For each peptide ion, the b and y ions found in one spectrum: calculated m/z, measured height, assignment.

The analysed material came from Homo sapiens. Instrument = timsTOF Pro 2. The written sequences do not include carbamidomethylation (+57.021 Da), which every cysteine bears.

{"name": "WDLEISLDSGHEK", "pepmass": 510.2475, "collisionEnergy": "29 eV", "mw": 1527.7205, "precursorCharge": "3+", "data": [[302.114, 11, "b2"], [393.193, 46, "y7++"], [413.214, 31, "y3"], [415.198, 22, "b3"], [436.709, 31, "y8++"], [470.236, 38, "y4"], [493.251, 45, "y9++"], [544.240, 46, "b4"], [557.268, 89, "y5"], [614.314, 45, "y11++"], [657.324, 13, "b5"], [672.295, 100, "y6"], [744.356, 28, "b6"], [785.379, 18, "y7"], [872.411, 85, "y8"], [985.495, 30, "y9"], [1114.537, 22, "y10"], [1116.521, 30, "b10"]]}

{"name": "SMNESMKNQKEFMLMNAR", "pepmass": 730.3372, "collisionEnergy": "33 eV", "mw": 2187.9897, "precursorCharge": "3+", "data": [[360.199, 49, "y3"], [461.691, 67, "b8++"], [462.165, 53, "b4"], [491.239, 68, "y4"], [549.197, 37, "b5"], [570.289, 92, "y9++"], [589.768, 100, "b10++"], [604.324, 56, "y5"], [654.290, 63, "b11++"], [691.339, 45, "y11++"], [727.824, 67, "b12++"], [735.364, 20, "y6"], [755.387, 48, "y12++"], [793.344, 47, "b13++"], [820.907, 63, "y13++"], [864.423, 37, "y14++"], [882.432, 69, "y7"], [928.944, 48, "y15++"], [985.966, 57, "y16++"], [1011.475, 19, "y8"], [1050.434, 67, "b9"], [1139.570, 44, "y9"], [1178.529, 34, "b10"], [1267.629, 33, "y10"], [1307.572, 33, "b11"]]}

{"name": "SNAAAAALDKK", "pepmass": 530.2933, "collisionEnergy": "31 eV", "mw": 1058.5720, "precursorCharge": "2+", "data": [[273.119, 41, "b3"], [275.208, 30, "y2"], [390.235, 38, "y3"], [415.194, 31, "b5"], [503.319, 61, "y4"], [557.268, 21, "b7"], [574.356, 30, "y5"], [645.393, 26, "y6"], [716.430, 100, "y7"], [787.467, 60, "y8"], [858.504, 55, "y9"], [913.474, 23, "b10"]]}

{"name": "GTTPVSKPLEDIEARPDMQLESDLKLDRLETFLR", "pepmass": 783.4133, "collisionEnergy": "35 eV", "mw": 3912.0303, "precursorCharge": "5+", "data": [[260.124, 58, "b3"], [288.203, 23, "y2"], [333.184, 6, "y5++"], [456.245, 25, "b5"], [536.319, 42, "y4"], [543.277, 61, "b6"], [563.293, 34, "b11++"], [581.833, 66, "y9++"], [645.880, 89, "y10++"], [671.372, 19, "b7"], [702.422, 77, "y11++"], [759.936, 54, "y12++"], [797.925, 69, "b15++"], [803.452, 100, "y13++"], [846.452, 48, "b16++"], [867.973, 54, "y14++"], [881.509, 24, "b9"], [924.515, 93, "y15++"], [969.485, 30, "b18++"], [1010.552, 25, "b10"], [1033.515, 27, "b19++"], [1090.057, 42, "b20++"], [1125.579, 25, "b11"], [1154.578, 32, "b21++"], [1255.608, 33, "b23++"]]}

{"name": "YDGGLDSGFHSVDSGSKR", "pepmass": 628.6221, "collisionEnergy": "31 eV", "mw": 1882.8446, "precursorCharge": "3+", "data": [[279.098, 33, "b2"], [303.214, 13, "y2"], [336.119, 18, "b3"], [390.246, 15, "y3"], [393.140, 27, "b4"], [418.217, 21, "y8++"], [447.267, 8, "y4"], [486.746, 34, "y9++"], [506.225, 7, "b5"], [525.220, 10, "b10++"], [534.299, 43, "y5"], [560.281, 20, "y10++"], [568.736, 12, "b11++"], [588.791, 44, "y11++"], [621.251, 8, "b6"], [632.307, 60, "y12++"], [649.326, 11, "y6"], [689.821, 89, "y13++"], [746.363, 40, "y14++"], [747.810, 4, "b15++"], [748.395, 34, "y7"], [774.874, 24, "y15++"], [803.384, 100, "y16++"], [835.427, 67, "y8"], [860.898, 63, "y17++"], [972.486, 24, "y9"], [1119.554, 7, "y10"], [1136.464, 1, "b11"], [1176.576, 10, "y11"], [1263.608, 4, "y12"], [1378.635, 10, "y13"]]}

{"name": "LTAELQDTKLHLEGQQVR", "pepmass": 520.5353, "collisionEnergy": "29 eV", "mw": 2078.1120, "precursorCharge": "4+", "data": [[274.187, 39, "y2"], [415.219, 8, "b4"], [415.230, 39, "y7++"], [483.759, 56, "y8++"], [530.305, 38, "y4"], [540.301, 60, "y9++"], [587.326, 65, "y5"], [604.349, 80, "y10++"], [654.873, 60, "y11++"], [656.361, 47, "b6"], [712.386, 38, "y12++"], [716.369, 100, "y6"], [776.416, 47, "y13++"], [829.453, 51, "y7"], [832.958, 51, "y14++"], [897.479, 58, "y15++"], [932.997, 53, "y16++"], [966.512, 33, "y8"], [1079.596, 17, "y9"]]}

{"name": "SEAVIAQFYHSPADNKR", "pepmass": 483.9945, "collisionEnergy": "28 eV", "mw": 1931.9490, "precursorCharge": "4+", "data": [[288.119, 60, "b3"], [417.257, 67, "y3"], [603.321, 46, "y5"], [700.374, 42, "y6"], [717.350, 58, "y12++"], [773.892, 90, "y13++"], [787.406, 100, "y7"], [924.465, 48, "y8"], [1087.528, 59, "y9"], [1234.596, 33, "y10"]]}

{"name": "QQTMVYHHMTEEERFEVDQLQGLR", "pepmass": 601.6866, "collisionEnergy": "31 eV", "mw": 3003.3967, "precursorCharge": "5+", "data": [[345.224, 100, "y3"], [358.172, 47, "b3"], [473.283, 81, "y4"], [513.235, 25, "b8++"], [586.367, 36, "y5"], [588.281, 44, "b5"], [629.279, 25, "b10++"], [693.800, 20, "b11++"], [714.426, 32, "y6"], [745.392, 34, "y12++"], [751.344, 24, "b6"], [758.321, 34, "b12++"], [809.913, 49, "y13++"], [874.434, 32, "y14++"], [888.403, 31, "b7"], [924.958, 6, "y15++"], [1025.462, 31, "b8"], [1038.949, 34, "b16++"], [1059.008, 21, "y17++"], [1088.483, 33, "b17++"], [1145.996, 26, "b18++"], [1156.503, 34, "b9"], [1209.069, 12, "y19++"]]}

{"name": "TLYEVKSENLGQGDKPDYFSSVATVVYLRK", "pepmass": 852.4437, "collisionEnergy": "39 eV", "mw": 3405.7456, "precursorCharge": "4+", "data": [[303.214, 71, "y2"], [389.253, 71, "y6++"], [416.298, 42, "y3"], [439.777, 64, "y7++"], [475.295, 47, "y8++"], [507.245, 53, "b4"], [524.829, 60, "y9++"], [568.345, 79, "y10++"], [579.361, 70, "y4"], [606.313, 7, "b5"], [678.430, 81, "y5"], [685.396, 65, "y12++"], [734.408, 29, "b6"], [766.927, 27, "y13++"], [777.498, 48, "y6"], [821.440, 22, "b7"], [872.967, 67, "y15++"], [878.546, 77, "y7"], [937.015, 51, "y16++"], [937.960, 27, "b17++"], [949.583, 100, "y8"], [950.483, 54, "b8"], [994.528, 32, "y17++"], [1019.492, 6, "b18++"], [1023.039, 61, "y18++"], [1048.651, 23, "y9"], [1064.526, 8, "b9"], [1087.068, 52, "y19++"], [1093.026, 39, "b19++"], [1115.579, 86, "y20++"], [1135.683, 34, "y10"], [1136.542, 30, "b20++"], [1177.610, 12, "b10"], [1180.058, 92, "b21++"], [1222.715, 22, "y11"], [1229.592, 47, "b22++"], [1234.631, 26, "b11"], [1265.111, 46, "b23++"], [1337.180, 23, "y24++"], [1552.777, 12, "b28++"]]}

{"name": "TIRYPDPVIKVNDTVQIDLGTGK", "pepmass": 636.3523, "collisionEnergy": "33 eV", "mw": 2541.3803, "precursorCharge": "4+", "data": [[371.240, 35, "b3"], [590.314, 100, "y6"], [746.383, 33, "b6"], [756.414, 29, "b13++"], [831.457, 41, "y8"], [920.502, 41, "b16++"], [942.504, 34, "b8"], [1055.588, 33, "b9"]]}

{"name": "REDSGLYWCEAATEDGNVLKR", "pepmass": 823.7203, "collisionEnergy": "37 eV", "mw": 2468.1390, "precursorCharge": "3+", "data": [[286.151, 11, "b2"], [303.214, 10, "y2"], [343.719, 24, "y6++"], [401.178, 11, "b3"], [401.233, 18, "y7++"], [411.193, 14, "b7++"], [416.298, 26, "y3"], [465.754, 19, "y8++"], [488.210, 17, "b4"], [504.233, 39, "b8++"], [515.366, 10, "y4"], [516.278, 73, "y9++"], [545.231, 15, "b5"], [551.796, 22, "y10++"], [584.248, 18, "b9++"], [587.315, 30, "y11++"], [629.409, 7, "y5"], [648.769, 53, "b10++"], [651.836, 9, "y12++"], [658.315, 37, "b6"], [684.288, 32, "b11++"], [686.431, 54, "y6"], [719.806, 10, "b12++"], [731.851, 21, "y13++"], [770.330, 13, "b13++"], [801.458, 70, "y7"], [821.379, 100, "b7"], [824.891, 16, "y14++"], [834.852, 18, "b14++"], [892.365, 7, "b15++"], [906.423, 4, "y15++"], [930.500, 17, "y8"], [962.965, 12, "y16++"], [977.897, 5, "b17++"], [991.475, 14, "y17++"], [1007.458, 37, "b8"], [1027.431, 6, "b18++"], [1031.548, 29, "y9"], [1034.991, 10, "y18++"], [1083.974, 11, "b19++"], [1102.585, 35, "y10"], [1157.026, 11, "y20++"], [1167.489, 15, "b9"], [1173.622, 9, "y11"], [1296.531, 5, "b10"], [1302.665, 11, "y12"], [1367.568, 7, "b11"], [1438.606, 12, "b12"], [1462.695, 16, "y13"]]}